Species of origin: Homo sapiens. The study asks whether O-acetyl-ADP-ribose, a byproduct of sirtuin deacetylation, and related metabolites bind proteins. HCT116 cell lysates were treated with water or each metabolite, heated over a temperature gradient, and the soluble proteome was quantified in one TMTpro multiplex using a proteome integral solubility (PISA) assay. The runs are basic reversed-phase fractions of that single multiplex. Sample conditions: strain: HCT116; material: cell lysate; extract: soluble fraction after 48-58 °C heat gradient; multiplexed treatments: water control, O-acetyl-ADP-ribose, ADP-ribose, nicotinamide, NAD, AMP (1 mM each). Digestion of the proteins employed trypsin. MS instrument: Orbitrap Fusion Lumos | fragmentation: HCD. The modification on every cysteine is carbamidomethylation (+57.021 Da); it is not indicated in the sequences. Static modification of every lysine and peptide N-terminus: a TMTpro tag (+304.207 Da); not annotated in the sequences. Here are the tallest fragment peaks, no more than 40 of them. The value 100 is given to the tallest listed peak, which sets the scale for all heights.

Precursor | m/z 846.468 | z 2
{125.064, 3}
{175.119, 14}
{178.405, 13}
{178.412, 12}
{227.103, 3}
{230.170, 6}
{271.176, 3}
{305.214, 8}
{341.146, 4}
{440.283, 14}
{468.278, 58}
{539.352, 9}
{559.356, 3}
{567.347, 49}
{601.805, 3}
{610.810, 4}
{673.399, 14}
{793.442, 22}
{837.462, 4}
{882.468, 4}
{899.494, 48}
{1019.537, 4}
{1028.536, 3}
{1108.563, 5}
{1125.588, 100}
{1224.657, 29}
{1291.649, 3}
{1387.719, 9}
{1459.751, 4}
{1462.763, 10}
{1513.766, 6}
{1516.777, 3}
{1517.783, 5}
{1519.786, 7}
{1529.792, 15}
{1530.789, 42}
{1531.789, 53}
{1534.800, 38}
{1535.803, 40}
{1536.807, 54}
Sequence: YVPEPENSALLR
Reliability: near certain, 99%
Could also be: none in contention
Formula: C70[13C]7H123N17[15N]2O23
Calculated monoisotopic mass: 1690.9215 Da
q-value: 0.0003
Source protein: 26S proteasome non-ATPase regulatory subunit 2 (PSMD2, Q13200)
Residues: 239-250
Species: Homo sapiens
Cleavage: one end was not made by the enzyme
Order taken from the database: P5-E6, S8-A9
Peak labels:
y1 +R	175.119
y5	559.356
y6 +N	673.399
y8 +PE	899.494
y9 +E	1028.536
y10 +P	1125.588
y11 +V	1224.657
b1 +Y	468.278
b2 +V	567.347
b4 +PE	793.442
b6 +PE	1019.537
b9 +NSA	1291.649
y2-17	271.176
y8-17	882.468
y10-17	1108.563
b10-17	1387.719
a1	440.283
a2	539.352
precursor-18^2	837.462
internal PE	227.103
internal PEN	341.146
cleaved tag	305.214